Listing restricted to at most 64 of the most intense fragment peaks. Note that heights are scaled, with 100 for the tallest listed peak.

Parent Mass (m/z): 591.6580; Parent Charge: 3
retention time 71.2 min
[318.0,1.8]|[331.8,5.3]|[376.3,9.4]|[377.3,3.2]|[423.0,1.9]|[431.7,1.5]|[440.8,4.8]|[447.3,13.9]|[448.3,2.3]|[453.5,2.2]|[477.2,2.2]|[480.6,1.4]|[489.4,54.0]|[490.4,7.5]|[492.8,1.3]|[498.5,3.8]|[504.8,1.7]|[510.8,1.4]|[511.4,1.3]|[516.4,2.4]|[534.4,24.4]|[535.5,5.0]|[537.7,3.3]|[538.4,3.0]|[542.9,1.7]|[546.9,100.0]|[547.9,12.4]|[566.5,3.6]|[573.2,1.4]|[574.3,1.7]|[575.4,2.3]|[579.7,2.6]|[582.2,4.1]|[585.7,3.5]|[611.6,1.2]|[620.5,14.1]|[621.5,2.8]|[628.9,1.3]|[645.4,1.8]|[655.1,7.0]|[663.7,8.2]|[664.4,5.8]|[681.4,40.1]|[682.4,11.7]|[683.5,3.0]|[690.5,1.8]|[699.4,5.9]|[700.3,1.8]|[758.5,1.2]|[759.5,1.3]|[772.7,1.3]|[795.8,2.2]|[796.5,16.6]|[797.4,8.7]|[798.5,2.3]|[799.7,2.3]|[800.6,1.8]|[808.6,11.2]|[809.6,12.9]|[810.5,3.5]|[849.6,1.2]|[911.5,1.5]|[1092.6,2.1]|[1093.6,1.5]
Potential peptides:
1) [+229.1629]-RFELSDDFSAK[+229.1629] - 99%
Chemical formula: C74[13C]8H127N17[15N]2O24 | Error: +0.6 ppm | Share of listed intensity explained: 69% | Bond coverage: 6 of 10 | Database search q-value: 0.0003 | Taxon: Synechococcus elongatus | Residues whose order the peaks leave open: R1-E3, L4-D6
Marked peaks: y1 at 376.3; y2 at 447.3; y3 at 534.4; y4 at 681.4; y5 at 796.5; b3^2 at 331.8; b6^2 at 489.4; b7 at 1092.6; b7^2 at 546.9; b8^2 at 620.5; b9^2 at 663.7; b10^2 at 699.4; y1 iso1 at 377.3; y2 iso1 at 448.3; y3 iso1 at 535.5; y4 iso1 at 682.4; y5 iso1 at 797.4; b7 iso1 at 1093.6

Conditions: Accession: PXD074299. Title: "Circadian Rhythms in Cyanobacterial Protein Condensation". The sample was sourced from Synechococcus elongatus PCC 7942 = FACHB-805. Recorded for this sample: strain: PCC 7942; time: dawn; extract: insoluble pellet fraction. Proteolysis: trypsin. MS instrument: Orbitrap Fusion Lumos | fragmentation: CID. Fragment masses are of low resolution, good to about 0.5 m/z.